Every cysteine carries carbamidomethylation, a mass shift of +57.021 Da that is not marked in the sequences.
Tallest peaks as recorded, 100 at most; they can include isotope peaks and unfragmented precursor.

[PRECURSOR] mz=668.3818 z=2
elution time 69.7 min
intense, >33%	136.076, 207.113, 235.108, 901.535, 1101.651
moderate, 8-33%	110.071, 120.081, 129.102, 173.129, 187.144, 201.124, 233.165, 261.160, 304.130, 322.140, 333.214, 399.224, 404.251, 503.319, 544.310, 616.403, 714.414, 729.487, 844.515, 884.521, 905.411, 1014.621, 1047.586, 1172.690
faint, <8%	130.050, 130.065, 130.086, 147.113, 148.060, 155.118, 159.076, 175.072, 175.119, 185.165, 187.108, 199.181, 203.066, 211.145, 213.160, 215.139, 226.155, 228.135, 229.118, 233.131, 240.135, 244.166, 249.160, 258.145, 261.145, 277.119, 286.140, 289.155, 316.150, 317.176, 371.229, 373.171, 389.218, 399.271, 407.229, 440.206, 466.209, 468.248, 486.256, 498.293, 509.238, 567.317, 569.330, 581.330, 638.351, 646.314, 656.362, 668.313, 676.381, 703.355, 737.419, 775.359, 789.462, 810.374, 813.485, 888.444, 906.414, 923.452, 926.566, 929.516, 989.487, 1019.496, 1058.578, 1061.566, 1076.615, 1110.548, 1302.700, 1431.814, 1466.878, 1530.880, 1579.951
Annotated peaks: 147.11 = y1; 333.21 = y3; 404.25 = y4; 503.32 = y5; 616.40 = y6; 729.49 = y7; 844.52 = y8; 901.54 = y9; 1014.62 = y10; 1101.65 = y11; 1172.69 = y12; 235.11 = b2; 322.14 = b3; 129.10 = y1-18; 130.09 = y1-17; 304.13 = b3-18; 207.11 = a2; 159.08 = internal-AS; 173.13 = internal-SI-28; 185.17 = internal-IV-28; 187.11 = internal-SV; 201.12 = internal-SI; 213.16 = internal-IV; 229.12 = internal-DI; 240.14 = internal-SIG-18; 258.15 = internal-SIG; 286.14 = internal-IGD; 371.23 = internal-IVAS; 373.17 = internal-SIGD; 399.22 = internal-IGDI; 136.08 = imm(Y)
Possible identities: {"YASIGDIIVASVK": "confident, 99%"}
PTMs: none | Precursor error: +3.4 ppm | Bonds covered: 11 of 12 | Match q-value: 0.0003

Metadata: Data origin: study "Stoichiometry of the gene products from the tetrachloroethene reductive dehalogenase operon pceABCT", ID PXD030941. Enzyme used for proteolysis: trypsin. Tandem mass spectra were obtained on Orbitrap Exploris 480.